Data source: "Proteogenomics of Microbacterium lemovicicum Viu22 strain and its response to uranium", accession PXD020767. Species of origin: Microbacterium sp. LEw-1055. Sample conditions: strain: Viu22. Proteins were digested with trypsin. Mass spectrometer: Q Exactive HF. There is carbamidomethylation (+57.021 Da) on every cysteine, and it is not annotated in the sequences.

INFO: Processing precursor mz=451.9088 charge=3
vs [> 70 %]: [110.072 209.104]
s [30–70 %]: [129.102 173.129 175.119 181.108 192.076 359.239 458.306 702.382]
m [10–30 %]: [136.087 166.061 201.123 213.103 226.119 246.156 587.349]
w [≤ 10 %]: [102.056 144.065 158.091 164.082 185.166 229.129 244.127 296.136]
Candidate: AHSLDKDEVIAR
Confidence: high
Elemental formula: C57H96N18O20
Backbone bonds with an ion: 8 of 11
Observed mass: 1352.705 Da
Peak assignments: 102.056 imm(E), 110.072 imm(H), 158.091 y(1)-NH3, 173.129 internal SL-CO, 175.119 y(1), 181.108 a(2), 201.123 internal SL, 209.104 b(2), 229.129 y(2)-NH3, 246.156 y(2), 296.136 b(3), 359.239 y(3), 458.306 y(4), 587.349 y(5), 702.382 y(6)